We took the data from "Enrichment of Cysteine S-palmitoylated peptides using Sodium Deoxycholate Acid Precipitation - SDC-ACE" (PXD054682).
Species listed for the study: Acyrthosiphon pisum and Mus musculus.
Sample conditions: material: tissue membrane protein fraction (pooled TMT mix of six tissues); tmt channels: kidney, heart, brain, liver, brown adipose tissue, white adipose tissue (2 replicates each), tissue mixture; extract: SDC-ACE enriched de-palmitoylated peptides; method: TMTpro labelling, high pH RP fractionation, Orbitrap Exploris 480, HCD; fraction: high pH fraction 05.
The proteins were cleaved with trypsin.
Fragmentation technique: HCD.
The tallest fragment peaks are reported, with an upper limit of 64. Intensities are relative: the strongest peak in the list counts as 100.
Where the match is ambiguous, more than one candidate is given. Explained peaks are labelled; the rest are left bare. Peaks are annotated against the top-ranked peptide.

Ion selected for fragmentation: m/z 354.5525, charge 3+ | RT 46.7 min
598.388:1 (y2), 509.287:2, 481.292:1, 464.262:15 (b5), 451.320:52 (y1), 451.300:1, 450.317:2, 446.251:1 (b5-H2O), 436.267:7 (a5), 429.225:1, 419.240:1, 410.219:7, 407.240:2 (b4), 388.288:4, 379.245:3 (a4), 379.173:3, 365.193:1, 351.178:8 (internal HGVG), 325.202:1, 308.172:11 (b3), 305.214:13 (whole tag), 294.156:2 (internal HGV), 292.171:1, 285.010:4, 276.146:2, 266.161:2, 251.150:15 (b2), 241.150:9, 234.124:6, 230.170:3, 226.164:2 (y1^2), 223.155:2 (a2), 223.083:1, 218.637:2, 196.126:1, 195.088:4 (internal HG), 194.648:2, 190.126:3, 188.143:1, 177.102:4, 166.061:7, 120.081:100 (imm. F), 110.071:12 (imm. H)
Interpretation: IHGVGFK[+304.2071]
Conf.: fairly confident, 95%
Other contenders: none
PTMs: a TMTpro tag on K7 | Monoisotopic mass: 1060.6354 Da | Explained intensity: 77% | Cleavages seen: 5 of 6 | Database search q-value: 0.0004 | Protein: Large ribosomal subunit protein eL31 (Rpl31, P62900) | Position in protein: 33-39 | Taxon: Mus musculus | Observed mass: 1060.636 Da